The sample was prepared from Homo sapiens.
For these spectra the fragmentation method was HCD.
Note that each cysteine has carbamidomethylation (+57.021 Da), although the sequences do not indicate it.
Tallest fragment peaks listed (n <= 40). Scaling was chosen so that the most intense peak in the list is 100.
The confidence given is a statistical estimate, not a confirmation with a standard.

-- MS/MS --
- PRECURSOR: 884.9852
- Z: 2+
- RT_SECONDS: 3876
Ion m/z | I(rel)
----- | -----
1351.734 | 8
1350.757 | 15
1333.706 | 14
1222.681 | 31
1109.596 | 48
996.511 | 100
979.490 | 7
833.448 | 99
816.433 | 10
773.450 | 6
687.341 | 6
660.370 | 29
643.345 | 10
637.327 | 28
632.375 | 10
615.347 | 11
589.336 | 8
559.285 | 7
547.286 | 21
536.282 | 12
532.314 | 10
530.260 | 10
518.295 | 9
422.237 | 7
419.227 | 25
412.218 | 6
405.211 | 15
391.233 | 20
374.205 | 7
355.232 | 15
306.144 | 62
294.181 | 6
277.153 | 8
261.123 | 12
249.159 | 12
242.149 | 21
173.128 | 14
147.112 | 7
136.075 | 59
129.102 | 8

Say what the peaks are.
[(129.10, "y1-H2O"), (136.08, "imm(Y)"), (147.11, "y1"), (242.15, "int. IQ"), (249.16, "int. YI-CO"), (261.12, "int. YP"), (277.15, "int. YI"), (306.14, "b3"), (355.23, "int. IQL"), (374.21, "int. IYP"), (391.23, "a4"), (405.21, "y3-NH3"), (412.22, "int. PVTN"), (419.23, "b4"), (422.24, "y3"), (518.30, "int. YIQL"), (530.26, "b5-NH3"), (536.28, "y4"), (547.29, "b5"), (559.29, "int. PVTNF"), (632.38, "a6"), (637.33, "y5"), (643.35, "b6-NH3"), (660.37, "b6"), (687.34, "int. PVTNFQ"), (773.45, "b7"), (833.45, "y7"), (979.49, "y8-NH3"), (996.51, "y8"), (1109.60, "y9"), (1222.68, "y10"), (1333.71, "y11-NH3")]

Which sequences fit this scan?
* AAYIQLIYPVTNFQK, 0.95

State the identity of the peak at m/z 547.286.
The signal at m/z 547.286 corresponds to b5, namely the first 5 residues (AAYIQ), charge 1+.